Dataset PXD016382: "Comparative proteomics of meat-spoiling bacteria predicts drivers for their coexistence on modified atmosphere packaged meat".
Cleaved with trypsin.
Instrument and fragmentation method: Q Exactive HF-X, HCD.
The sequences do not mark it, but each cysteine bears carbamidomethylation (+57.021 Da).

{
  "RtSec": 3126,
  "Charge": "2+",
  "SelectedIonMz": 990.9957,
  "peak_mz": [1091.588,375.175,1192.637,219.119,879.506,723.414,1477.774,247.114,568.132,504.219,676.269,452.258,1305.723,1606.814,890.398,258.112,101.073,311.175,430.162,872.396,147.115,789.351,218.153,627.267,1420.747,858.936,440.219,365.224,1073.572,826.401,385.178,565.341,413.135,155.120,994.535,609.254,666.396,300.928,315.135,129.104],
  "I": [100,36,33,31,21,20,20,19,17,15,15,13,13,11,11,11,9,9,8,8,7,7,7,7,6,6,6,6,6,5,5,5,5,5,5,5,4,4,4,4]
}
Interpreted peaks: {"y1 +K": 147.115, "y2 +A": 218.153, "y3 +F": 365.224, "y4 +S": 452.258, "y5 +L": 565.341, "y6 +T": 666.396, "y7 +G": 723.414, "y9 +GV": 879.506, "y10 +D": 994.535, "y11 +P": 1091.588, "y12 +T": 1192.637, "y13 +L": 1305.723, "y14 +D": 1420.747, "y15 +G": 1477.774, "y16 +E": 1606.814, "b2 +M[+15.9949]V": 247.114, "b3 +Q": 375.175, "b4 +E": 504.219, "b6 +GD": 676.269, "b7 +L": 789.351, "b8 +T": 890.398, "y1-H2O": 129.104, "y11-H2O": 1073.572, "y17-H2O++": 858.936, "b3-CH4SO": 311.175, "b4-CH4SO": 440.219, "b8-CH4SO": 826.401, "b8-H2O": 872.396, "a2": 219.119, "int(QE)": 258.112, "int(QEG)": 315.135, "int(QEGD)": 430.162, "imm Q": 101.073}
Best match: M[+15.9949]VQEGDLTPDGVGTLSFAK (almost certain, 99%)
Elemental formula: C85H137N21O31S
Bonds covered: 16 of 18
Taxon: Brochothrix thermosphacta
Neutral mass: 1979.977 Da